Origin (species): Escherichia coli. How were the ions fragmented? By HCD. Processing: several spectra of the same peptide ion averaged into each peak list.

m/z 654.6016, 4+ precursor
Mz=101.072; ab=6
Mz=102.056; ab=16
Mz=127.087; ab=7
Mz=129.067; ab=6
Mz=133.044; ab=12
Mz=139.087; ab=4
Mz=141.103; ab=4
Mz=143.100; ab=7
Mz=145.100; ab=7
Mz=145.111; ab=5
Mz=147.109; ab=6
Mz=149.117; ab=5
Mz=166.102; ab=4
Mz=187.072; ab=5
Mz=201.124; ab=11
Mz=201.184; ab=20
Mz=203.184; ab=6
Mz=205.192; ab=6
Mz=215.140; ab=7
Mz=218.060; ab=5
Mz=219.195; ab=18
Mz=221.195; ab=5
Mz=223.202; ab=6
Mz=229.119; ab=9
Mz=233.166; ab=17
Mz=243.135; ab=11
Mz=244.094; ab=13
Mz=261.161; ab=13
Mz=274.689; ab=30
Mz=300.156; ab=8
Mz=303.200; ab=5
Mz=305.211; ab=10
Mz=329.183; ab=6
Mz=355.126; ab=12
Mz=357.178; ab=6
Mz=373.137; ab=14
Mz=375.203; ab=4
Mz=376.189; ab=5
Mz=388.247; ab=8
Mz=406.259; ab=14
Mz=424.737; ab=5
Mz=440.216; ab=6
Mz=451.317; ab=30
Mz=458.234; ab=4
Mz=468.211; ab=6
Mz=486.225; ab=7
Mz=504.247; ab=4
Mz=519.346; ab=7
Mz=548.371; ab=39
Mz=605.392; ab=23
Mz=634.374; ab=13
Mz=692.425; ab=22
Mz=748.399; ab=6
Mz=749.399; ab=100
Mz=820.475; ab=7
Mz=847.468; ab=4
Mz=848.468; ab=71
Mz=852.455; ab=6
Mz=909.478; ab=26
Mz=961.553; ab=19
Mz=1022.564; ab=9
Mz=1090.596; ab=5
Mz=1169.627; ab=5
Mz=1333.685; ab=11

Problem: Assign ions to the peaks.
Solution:
451.317	y1
548.371	y2
274.689	y2(2+)
605.392	y3
303.200	y3(2+)
692.425	y4
852.455	y5
909.478	y6
1022.564	y7
1169.627	y8
406.259	b1
519.346	b2
634.374	b3
749.399	b4
848.468	b5
961.553	b6
1090.596	b7
1333.685	b10
820.475	a5
101.072	int(GA-CO)
129.067	int(GA)
187.072	int(EG)
201.124	int(LD-CO)
215.140	int(IE-CO)
218.060	int(GC[Carbamidomethyl])
229.119	int(LD)
233.166	int(IF-CO)
243.135	int(IE)
244.094	int(GAD)
261.161	int(IF)
300.156	int(IEG)
357.178	int(GADI)
373.137	int(EGAD)
376.189	int(DIF)
102.056	immonium E
133.044	immonium C(cam)
305.211	intact tag

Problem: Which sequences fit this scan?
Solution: [iTRAQ8plex]-TLDDVIEGADIFLGC[Carbamidomethyl]SGPK[iTRAQ8plex] - very strong

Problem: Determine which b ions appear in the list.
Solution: b1, b2, b3, b4, b5, b6, b7 and b10.

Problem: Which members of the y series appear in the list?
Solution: y1, y2, y3, y4, y5, y6, y7 and y8.

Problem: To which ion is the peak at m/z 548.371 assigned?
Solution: The identity of the m/z 548.371 peak is y2: the last 2 residues (PK), charge 1+.